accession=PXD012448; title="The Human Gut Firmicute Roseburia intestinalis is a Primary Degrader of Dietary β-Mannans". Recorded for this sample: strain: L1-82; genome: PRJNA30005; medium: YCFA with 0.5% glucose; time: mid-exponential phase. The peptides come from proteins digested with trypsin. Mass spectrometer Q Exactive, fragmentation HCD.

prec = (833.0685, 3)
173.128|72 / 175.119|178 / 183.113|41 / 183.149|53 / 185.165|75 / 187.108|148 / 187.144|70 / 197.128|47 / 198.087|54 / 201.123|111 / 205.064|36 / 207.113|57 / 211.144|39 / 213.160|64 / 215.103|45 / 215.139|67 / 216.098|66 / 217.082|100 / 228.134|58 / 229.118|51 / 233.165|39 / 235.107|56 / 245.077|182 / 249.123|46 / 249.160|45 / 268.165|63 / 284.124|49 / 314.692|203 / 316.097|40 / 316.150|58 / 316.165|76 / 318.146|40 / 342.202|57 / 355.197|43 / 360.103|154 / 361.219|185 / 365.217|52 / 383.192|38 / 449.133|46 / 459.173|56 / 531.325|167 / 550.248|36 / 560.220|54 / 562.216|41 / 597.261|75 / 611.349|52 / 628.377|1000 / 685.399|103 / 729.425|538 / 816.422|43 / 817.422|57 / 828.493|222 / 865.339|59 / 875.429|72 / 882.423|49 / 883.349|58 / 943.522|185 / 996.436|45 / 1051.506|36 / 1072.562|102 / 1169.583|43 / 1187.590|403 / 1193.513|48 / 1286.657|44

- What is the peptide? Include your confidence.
  #1 VSFTDEGM[Oxidation]INTVDEDVTPGISVR, firm, 99%

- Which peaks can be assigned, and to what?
  internal TV-CO	173.128
y1	175.119
internal TV-H2O	183.113
b2	187.108
internal NT-H2O	198.087
internal TV	201.123
internal GM[Oxidation]	205.064
internal SF-CO	207.113
internal VD	215.103
internal NT	216.098
internal TD	217.082
internal IN	228.134
internal SF	235.107
internal DE	245.077
internal FT	249.123
internal PGI	268.165
y6++	314.692
internal TVD	316.150
b3-H2O	316.165
internal GM[Oxidation]I	318.146
internal VTPG	355.197
internal DED	360.103
y3	361.219
y7++	365.217
internal DEGM[Oxidation]	449.133
internal VDED	459.173
y5	531.325
b5	550.248
y6-NH3	611.349
y6	628.377
y7	729.425
y8	828.493
b8-H2O	865.339
b8	883.349
y9	943.522
b9	996.436
y10	1072.562
y11-H2O	1169.583
y11	1187.590
b11-H2O	1193.513
y12	1286.657

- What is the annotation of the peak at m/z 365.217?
  What appears at m/z 365.217 is y7++, namely the last 7 residues (TPGISVR), charge 2+.

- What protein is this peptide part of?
  NEAT domain-containing protein (ROSINTL182_09530, C7GHV9), residues 40 to 62 (not unique: other genes encoding it, 1).

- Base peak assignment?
  The ion observed at m/z 628.377 is y6. It represents the last 6 residues (PGISVR), charge 1+.